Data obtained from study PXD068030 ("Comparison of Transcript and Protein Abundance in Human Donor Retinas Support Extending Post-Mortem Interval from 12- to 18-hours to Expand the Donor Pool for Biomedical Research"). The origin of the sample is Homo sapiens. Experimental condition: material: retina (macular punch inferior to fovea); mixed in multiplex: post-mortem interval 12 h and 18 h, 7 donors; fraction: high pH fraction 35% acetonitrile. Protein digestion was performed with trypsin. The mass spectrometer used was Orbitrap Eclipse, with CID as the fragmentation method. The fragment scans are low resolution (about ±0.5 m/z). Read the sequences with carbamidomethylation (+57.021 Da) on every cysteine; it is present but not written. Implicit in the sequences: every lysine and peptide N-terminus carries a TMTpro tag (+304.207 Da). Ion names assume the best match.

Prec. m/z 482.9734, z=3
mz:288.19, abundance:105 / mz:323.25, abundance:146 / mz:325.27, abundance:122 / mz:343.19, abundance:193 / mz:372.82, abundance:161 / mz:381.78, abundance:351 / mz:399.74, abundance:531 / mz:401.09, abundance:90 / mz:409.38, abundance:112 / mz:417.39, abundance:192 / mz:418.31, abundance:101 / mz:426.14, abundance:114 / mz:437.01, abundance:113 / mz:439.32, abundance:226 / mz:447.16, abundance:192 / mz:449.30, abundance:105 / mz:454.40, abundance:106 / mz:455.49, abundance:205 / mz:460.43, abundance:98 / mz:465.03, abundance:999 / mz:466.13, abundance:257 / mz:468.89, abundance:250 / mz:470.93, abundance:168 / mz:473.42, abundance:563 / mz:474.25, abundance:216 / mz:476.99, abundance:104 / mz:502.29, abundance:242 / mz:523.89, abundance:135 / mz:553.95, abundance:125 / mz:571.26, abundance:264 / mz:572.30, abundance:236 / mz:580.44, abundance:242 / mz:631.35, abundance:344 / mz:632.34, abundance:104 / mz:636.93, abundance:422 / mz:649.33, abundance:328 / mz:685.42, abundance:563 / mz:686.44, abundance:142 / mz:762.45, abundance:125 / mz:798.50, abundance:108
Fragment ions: y2 (288.19); y3 (401.09); y4 (502.29); y5 (649.33); y5(2+) (325.27); y6 (762.45); y6(2+) (381.78); b4 (685.42); b5 (798.50); b5(2+) (399.74); b6(2+) (473.42); b7(2+) (523.89); b8(2+) (580.44); b9(2+) (636.93); precursor-18(3+) (476.99); b4 M+1 (686.44)
Top candidate: LPGLLM(ox)TIIR 99%
Share of listed intensity explained: 45%
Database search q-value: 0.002
Protein match: Coatomer subunit beta (COPB1, P53618)
Taxon: Homo sapiens